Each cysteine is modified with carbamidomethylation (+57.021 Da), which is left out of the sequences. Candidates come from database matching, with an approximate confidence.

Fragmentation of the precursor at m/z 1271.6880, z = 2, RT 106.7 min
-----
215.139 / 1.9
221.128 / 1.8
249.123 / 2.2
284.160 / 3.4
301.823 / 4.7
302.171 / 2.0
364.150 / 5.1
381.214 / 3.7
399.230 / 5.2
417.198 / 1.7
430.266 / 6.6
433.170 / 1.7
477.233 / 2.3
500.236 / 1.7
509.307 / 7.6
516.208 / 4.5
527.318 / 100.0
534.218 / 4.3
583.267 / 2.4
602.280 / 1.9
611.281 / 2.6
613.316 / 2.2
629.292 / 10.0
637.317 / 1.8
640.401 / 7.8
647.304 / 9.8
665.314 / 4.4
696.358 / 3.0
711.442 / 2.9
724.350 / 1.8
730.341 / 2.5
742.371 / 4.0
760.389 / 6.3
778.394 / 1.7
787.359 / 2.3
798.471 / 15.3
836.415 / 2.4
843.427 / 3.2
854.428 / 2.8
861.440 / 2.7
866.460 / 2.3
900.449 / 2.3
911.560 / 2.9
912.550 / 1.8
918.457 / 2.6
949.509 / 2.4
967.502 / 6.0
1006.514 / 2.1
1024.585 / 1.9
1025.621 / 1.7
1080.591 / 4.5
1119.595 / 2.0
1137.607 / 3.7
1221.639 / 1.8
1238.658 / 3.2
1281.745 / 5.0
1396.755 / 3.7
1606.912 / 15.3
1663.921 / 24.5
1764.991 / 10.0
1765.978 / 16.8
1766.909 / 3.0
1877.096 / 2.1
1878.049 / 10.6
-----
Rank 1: TFDSTLLTGPLDQELISALPPSVK (99%)
Modifications: none
Molecular formula: C115H188N26O38
Error: +1.4 ppm
Cleavages seen: 14 of 23
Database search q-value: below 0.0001
Protein: Glyoxylate reductase (SMACR_03031, A0A8S8ZVV4)
Neutral mass: 2541.361 Da
Fragment matches: [(215.14, "internal-TL"), (221.13, "a2"), (249.12, "b2"), (284.16, "internal-PSV"), (302.17, "internal-STL"), (364.15, "b3"), (381.21, "internal-PPSV"), (417.20, "internal-DSTL"), (430.27, "y4"), (433.17, "b4-H2O"), (509.31, "y5-H2O"), (527.32, "y5"), (534.22, "b5-H2O"), (637.32, "a6"), (640.40, "y6"), (647.30, "b6-H2O"), (665.31, "b6"), (696.36, "internal-PLDQEL"), (711.44, "y7"), (760.39, "b7-H2O"), (778.39, "b7"), (798.47, "y8"), (861.44, "b8-H2O"), (911.56, "y9"), (918.46, "b9-H2O"), (1281.75, "y12"), (1396.76, "y13"), (1606.91, "y15"), (1663.92, "y16"), (1764.99, "y17"), (1878.05, "y18")]

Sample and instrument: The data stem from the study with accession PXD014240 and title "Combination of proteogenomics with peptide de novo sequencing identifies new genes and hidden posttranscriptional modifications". Sample species: Sordaria macrospora. Proteins were subjected to digestion with trypsin.